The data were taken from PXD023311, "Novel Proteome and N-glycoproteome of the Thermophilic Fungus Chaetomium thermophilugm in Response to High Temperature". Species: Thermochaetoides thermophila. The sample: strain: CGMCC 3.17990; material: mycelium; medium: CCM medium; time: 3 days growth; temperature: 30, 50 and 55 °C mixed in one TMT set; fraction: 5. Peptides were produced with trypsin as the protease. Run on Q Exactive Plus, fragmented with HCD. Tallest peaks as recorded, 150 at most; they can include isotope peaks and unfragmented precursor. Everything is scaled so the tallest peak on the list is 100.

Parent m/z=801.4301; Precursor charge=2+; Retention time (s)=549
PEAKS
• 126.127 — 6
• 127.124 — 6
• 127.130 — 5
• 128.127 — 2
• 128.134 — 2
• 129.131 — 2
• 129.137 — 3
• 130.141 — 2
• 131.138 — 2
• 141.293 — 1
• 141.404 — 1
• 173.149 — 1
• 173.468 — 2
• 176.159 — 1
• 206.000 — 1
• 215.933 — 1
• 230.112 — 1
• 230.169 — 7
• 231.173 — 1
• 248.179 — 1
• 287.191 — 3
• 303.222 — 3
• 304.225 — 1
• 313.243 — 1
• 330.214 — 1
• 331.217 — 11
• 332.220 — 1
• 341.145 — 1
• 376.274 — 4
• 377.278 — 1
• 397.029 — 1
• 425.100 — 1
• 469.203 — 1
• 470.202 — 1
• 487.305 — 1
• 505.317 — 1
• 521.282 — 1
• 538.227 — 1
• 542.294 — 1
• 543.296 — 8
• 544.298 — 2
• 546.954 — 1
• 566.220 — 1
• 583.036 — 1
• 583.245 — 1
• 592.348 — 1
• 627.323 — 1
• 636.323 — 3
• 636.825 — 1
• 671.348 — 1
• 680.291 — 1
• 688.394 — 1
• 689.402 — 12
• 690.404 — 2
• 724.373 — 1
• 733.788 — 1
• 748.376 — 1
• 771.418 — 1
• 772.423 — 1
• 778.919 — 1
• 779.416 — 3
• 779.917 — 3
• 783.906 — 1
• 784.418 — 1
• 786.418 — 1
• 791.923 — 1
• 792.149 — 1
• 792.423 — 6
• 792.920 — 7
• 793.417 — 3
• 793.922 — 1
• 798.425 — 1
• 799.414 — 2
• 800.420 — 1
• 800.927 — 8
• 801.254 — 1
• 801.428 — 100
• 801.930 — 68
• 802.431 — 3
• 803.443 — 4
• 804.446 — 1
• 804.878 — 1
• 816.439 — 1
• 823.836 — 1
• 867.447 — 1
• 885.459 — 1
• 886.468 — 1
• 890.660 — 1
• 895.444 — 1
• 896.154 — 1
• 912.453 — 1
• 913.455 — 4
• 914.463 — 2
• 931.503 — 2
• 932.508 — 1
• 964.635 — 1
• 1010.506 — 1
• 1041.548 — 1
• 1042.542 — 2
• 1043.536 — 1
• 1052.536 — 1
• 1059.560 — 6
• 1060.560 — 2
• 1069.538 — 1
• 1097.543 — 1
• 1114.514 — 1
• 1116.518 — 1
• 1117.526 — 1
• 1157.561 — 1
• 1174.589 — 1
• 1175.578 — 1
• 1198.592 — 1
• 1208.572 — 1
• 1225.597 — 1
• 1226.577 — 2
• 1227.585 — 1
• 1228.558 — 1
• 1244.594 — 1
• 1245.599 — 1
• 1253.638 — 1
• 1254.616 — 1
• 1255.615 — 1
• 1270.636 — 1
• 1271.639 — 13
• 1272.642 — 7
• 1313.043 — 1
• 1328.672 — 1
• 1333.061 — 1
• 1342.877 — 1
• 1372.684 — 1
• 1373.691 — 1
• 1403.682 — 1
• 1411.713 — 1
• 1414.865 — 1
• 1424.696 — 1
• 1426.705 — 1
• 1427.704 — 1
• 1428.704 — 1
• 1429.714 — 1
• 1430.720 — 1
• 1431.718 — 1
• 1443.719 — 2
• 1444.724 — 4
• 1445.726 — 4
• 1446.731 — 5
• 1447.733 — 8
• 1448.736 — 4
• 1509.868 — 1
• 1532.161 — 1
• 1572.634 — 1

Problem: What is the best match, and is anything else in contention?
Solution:
* [+229.1629]-TPDQQNPSEK[+229.1629] - 99%

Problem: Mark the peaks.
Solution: tag reporter = 126.13, tag reporter = 127.12, tag reporter = 127.13, tag reporter = 128.13, tag reporter = 128.13, tag reporter = 129.13, tag reporter = 129.14, tag reporter = 130.14, tag reporter = 131.14, intact tag = 230.17, intact tag 13C = 231.17, a1 = 303.22, a1 13C = 304.23, b1 = 331.22, b1 13C = 332.22, PDQ internal = 341.15, y1 = 376.27, y1 13C = 377.28, PDQQ internal = 469.20, PDQQ internal 13C = 470.20, y2-H2O = 487.31, y2 = 505.32, y7-H2O++ = 521.28, b3 = 543.30, b3 13C = 544.30, PDQQN internal = 583.25, y3 = 592.35, y9-H2O++ = 627.32, y9++ = 636.32, y9++ 13C = 636.83, b4 = 671.35, y4 = 689.40, y4 13C = 690.40, a5 = 771.42, a5 13C = 772.42, y5-NH3 = 786.42, parent-H2O++ = 792.42, parent-NH3++ = 792.92, parent-NH3++ 13C = 793.42, parent-NH3++ 13C2 = 793.92, b5 = 799.41, b5 13C = 800.42, parent++ = 801.43, parent++ 13C = 801.93, parent++ 13C2 = 802.43, y5 = 803.44, y5 13C = 804.45, a6 = 885.46, a6 13C = 886.47, b6-H2O = 895.44, b6 = 913.46, b6 13C = 914.46, y6 = 931.50, y6 13C = 932.51, b7 = 1010.51, y7-H2O = 1041.55, y7-NH3 = 1042.54, y7 = 1059.56, y7 13C = 1060.56, a8 = 1069.54, b8 = 1097.54, y8-NH3 = 1157.56, y8 = 1174.59, a9 = 1198.59, b9-H2O = 1208.57, b9 = 1226.58, b9 13C = 1227.59, y9-H2O = 1253.64, y9-NH3 = 1254.62, y9-NH3 13C = 1255.62, y9 = 1271.64, y9 13C = 1272.64

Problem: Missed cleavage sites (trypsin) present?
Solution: None present.